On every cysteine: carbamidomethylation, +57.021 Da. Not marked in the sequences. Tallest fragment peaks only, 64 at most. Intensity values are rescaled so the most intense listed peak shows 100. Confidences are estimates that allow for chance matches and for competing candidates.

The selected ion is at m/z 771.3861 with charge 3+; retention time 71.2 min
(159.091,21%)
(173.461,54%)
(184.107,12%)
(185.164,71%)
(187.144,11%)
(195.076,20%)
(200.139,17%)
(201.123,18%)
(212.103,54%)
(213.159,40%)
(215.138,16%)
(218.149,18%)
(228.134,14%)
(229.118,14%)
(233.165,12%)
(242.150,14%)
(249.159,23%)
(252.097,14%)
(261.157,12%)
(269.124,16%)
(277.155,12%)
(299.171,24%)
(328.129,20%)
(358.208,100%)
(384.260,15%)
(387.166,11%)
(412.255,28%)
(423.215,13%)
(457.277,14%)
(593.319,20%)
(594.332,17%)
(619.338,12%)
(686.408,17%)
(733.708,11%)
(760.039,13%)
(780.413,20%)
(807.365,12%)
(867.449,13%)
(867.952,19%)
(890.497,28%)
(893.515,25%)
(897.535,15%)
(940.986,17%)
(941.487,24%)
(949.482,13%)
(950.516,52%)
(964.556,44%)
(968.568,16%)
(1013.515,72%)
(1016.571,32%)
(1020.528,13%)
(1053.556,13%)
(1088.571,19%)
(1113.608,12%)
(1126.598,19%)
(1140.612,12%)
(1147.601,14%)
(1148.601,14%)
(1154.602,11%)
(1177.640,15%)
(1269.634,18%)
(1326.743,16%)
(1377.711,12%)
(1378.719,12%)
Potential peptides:
* NPGYFDIQAENLGIWHVPNK | almost certain, 99%
Formula: C107H154N28O30
Monoisotopic mass: 2311.1386 Da
Precursor error: -0.9 ppm
Backbone bonds with an ion: 13 of 19
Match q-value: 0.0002
Observed mass: 2311.136 Da
Fragment matches: 159.091 [imm(W)] | 184.107 [a2] | 195.076 [b2-17] | 212.103 [b2] | 252.097 [b3-17] | 261.157 [y2] | 269.124 [b3] | 358.208 [y3] | 423.215 [internal WHV] | 457.277 [y4] | 594.332 [y5] | 780.413 [y6] | 807.365 [b7] | 867.449 [y15(2+)] | 867.952 [y15(2+) iso1] | 940.986 [y16(2+)] | 941.487 [y16(2+) iso1] | 950.516 [y8] | 1013.515 [y17-18(2+)] | 1177.640 [y10] | 1377.711 [y12] | 1378.719 [y12 iso1]

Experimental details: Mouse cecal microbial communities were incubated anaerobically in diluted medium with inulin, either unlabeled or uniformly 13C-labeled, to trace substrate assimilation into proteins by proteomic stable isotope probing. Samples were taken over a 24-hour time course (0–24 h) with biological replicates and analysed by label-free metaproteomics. Enzyme used for proteolysis: trypsin. Recorded with HCD fragmentation (instrument: Orbitrap Fusion).